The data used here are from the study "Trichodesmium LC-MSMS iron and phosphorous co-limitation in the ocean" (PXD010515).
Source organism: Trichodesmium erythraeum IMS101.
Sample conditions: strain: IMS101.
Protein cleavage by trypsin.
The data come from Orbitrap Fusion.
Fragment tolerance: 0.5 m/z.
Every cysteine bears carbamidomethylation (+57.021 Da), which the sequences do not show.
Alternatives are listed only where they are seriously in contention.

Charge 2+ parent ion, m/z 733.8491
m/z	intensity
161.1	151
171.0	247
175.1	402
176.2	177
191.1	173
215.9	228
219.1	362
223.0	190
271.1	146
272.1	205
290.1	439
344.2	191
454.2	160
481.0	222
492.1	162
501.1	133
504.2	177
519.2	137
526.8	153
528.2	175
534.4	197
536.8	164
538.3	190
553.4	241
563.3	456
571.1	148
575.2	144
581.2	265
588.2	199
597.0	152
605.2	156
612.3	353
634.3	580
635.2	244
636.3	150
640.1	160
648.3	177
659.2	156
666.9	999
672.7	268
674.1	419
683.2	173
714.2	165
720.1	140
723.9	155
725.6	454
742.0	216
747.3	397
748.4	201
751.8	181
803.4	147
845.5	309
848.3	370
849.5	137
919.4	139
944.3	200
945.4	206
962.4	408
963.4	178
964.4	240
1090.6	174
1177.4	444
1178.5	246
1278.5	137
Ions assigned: 175.1 is y1 +R, 492.1 is y4 +MAN[Deamidated], 563.3 is y5 +A, 634.3 is y6 +A, 747.3 is y7 +L, 848.3 is y8 +T, 962.4 is y9 +N, 1090.6 is y10 +Q, 1177.4 is y11 +S, 1278.5 is y12 +T, 640.1 is y12 2+, 720.1 is b7, 945.4 is y9-NH3, 171.0 is b2-H2O, 161.1 is a2, 272.1 is b3-H2O or y2-H2O, 290.1 is y2 or b3, 725.6 is prec-NH3 2+, 635.2 is y6 isotope, 748.4 is y7 isotope, 963.4 is y9 isotope, 1178.5 is y11 isotope
Sequences that fit:
#1 STTSQNTLAAMAN[Deamidated]R [strong]
Modified residues: deamidation on N13; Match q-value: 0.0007; Source protein: Nitrogenase iron protein (nifH, O34106); Organism: Trichodesmium erythraeum; Neutral mass: 1465.684 Da; Order not shown by the fragments: S1-T2, M11-N13